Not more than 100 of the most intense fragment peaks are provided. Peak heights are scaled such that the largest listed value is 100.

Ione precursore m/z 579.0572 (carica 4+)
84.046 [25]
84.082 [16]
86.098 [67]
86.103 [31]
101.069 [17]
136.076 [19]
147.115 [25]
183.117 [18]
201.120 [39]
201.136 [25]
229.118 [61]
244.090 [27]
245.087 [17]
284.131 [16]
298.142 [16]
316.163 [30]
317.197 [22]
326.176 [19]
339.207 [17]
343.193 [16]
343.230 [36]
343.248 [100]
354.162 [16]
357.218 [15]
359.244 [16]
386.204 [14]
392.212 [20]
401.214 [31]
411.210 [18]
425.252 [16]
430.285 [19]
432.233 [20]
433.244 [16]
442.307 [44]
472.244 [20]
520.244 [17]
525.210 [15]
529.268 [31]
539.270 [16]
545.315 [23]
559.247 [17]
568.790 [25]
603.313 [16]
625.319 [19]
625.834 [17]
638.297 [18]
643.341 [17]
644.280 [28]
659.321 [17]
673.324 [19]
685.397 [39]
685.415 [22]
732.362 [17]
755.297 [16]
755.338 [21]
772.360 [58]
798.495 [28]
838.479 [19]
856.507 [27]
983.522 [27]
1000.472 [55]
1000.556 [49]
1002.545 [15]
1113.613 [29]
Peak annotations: 147.115 [y1+ +K] | 442.307 [y4+ +VPV] | 685.397 [y6+ +NE] | 798.495 [y7+ +L] | 1000.556 [y9+ +SD] | 1113.613 [y10+ +L] | 357.218 [b3+ +DKL] | 472.244 [b4+ +D] | 529.268 [b5+ +G] | 772.360 [b7+ +NE] | 1000.472 [b9+ +LD] | 983.522 [y9-NH3+] | 339.207 [b3-H2O+] | 755.338 [b7-NH3+] | 326.176 [EVP internal] | 84.046 [immonium E-H2O] | 84.082 [immonium K-NH3] | 86.098 [immonium L/I]
Potential peptides:
#1 DKLDGNELDLSLSDLNEVPVK (prob. 0.99)
Elemental formula: C99H165N25O38
Intensity explained: 36%
Backbone bonds with an ion: 11 of 20
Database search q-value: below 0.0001
Protein: Leucine-rich repeat-containing protein 59 (LRRC59, Q96AG4)
Precursor neutral mass: 2312.200 Da

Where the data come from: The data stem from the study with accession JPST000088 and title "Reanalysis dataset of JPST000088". The sample analysed here came from Homo sapiens. The proteins had been digested by trypsin. The experiment used TripleTOF 5600 as its mass spectrometer.